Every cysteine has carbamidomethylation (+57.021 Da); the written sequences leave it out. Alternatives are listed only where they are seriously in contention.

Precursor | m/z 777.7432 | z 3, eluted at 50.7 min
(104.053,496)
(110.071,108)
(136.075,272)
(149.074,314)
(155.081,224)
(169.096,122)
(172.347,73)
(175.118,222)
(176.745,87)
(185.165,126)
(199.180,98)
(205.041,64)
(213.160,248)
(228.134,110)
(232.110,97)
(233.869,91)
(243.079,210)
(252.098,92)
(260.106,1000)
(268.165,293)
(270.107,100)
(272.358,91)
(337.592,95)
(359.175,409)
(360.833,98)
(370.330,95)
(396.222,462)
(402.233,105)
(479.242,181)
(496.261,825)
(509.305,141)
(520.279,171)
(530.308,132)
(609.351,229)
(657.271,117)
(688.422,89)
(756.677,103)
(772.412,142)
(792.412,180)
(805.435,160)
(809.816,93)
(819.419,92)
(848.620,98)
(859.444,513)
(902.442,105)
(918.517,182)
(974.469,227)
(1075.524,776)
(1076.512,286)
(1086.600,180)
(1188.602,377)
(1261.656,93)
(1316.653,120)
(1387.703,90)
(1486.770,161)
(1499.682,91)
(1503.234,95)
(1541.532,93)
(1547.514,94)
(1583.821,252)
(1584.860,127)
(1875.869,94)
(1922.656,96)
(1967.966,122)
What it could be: {"MQVLLYPGLQITDSYLPSHR": 0.99}
Modifications: none
Elemental formula: C106H167N27O30S
Theoretical neutral mass: 2330.2093 Da
Bond coverage: 13 of 19
Neutral mass: 2330.208 Da
What each peak is:
imm M	104.05
imm H	110.07
imm Y	136.08
int. PG	155.08
y1	175.12
int. VL-CO	185.17
int. VL	213.16
int. QV	228.13
a2	232.11
b2-NH3	243.08
b2	260.11
int. PGL	268.17
b3	359.18
int. PGLQ	396.22
y4-NH3	479.24
y4	496.26
int. PGLQI	509.31
y5	609.35
y6	772.41
y14++	792.41
y7	859.44
y8	974.47
y9	1075.52
y10	1188.60
y11	1316.65
y13	1486.77
y14	1583.82

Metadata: The experiment used HCD for fragmentation. The peptides are synthetic standards.